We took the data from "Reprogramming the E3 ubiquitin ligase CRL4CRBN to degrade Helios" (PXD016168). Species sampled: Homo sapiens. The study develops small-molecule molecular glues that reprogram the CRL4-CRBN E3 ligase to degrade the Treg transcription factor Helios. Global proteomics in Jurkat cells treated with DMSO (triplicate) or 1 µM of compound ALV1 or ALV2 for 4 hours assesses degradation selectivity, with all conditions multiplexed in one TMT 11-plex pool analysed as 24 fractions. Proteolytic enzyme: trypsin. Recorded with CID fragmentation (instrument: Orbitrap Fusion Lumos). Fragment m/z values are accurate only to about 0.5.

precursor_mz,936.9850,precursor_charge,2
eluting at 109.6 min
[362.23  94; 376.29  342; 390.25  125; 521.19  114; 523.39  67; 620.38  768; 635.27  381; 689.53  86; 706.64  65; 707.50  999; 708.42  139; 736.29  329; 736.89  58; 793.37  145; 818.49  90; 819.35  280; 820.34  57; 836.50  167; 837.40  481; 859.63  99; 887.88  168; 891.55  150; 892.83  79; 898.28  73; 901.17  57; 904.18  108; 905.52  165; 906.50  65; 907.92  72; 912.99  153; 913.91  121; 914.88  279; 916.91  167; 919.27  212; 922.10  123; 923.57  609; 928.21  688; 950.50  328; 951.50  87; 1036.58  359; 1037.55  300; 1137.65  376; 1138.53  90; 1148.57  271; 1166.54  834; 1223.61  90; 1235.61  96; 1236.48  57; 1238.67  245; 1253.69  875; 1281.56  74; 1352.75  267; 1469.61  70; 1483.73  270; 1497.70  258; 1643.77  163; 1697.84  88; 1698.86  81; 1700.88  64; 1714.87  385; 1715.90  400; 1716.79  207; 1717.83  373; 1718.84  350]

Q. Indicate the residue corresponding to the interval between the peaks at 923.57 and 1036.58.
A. The gap is 113.01, which matches leucine or isoleucine (L/I), residue mass 113.08.

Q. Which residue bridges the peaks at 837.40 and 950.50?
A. With a residue mass of 113.08, leucine or isoleucine (L/I) matches the gap of 113.10.

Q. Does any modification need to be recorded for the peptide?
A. Yes, it carries a TMT 6/10/11-plex tag on the N-terminus, carbamidomethylation on C1 and a TMT 6/10/11-plex tag on K12.

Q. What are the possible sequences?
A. (+229.16)-C(+57.02)MNTTLSESPFK(+229.16) 99%

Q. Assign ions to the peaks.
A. 362.23 a1; 376.29 y1; 390.25 b1; 521.19 b2; 523.39 y2; 620.38 y3; 635.27 b3; 707.50 y4; 708.42 y4 M+1; 736.29 b4; 818.49 y5-H2O; 819.35 b5-H2O; 836.50 y5; 837.40 b5; 905.52 y6-H2O; 923.57 y6; 928.21 precursor-H2O^2; 950.50 b6; 951.50 b6 M+1; 1036.58 y7; 1137.65 y8; 1138.53 y8 M+1; 1148.57 b8-H2O; 1166.54 b8; 1235.61 b9-H2O; 1238.67 y9; 1253.69 b9; 1352.75 y10; 1469.61 a11; 1483.73 y11; 1497.70 b11

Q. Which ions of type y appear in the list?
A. y1, y2, y3, y4, y5, y6, y7, y8, y9, y10 and y11.

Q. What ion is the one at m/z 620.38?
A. At m/z 620.38 the ion is y3, which denotes the last 3 residues (PFK), charge 1+.